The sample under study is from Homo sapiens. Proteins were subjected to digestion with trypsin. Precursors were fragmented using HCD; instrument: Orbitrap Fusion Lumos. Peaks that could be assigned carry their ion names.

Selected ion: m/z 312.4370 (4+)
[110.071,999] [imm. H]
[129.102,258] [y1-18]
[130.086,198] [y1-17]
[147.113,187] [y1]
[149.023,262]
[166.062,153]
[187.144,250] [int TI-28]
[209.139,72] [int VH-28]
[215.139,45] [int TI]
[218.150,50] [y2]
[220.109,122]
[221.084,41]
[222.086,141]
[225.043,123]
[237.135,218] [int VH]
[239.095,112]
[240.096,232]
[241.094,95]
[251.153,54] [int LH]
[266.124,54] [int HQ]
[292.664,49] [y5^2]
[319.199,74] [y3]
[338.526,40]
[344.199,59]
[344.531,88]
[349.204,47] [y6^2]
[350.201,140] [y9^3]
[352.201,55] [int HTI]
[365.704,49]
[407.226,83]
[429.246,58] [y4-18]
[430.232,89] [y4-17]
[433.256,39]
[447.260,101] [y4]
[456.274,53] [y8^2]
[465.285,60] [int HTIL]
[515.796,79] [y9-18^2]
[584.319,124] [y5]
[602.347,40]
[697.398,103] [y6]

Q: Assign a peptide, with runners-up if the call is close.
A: VVHTILHQTAK (confidence 99%)

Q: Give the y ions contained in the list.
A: y1, y2, y3, y4, y5, y6, y8 and y9.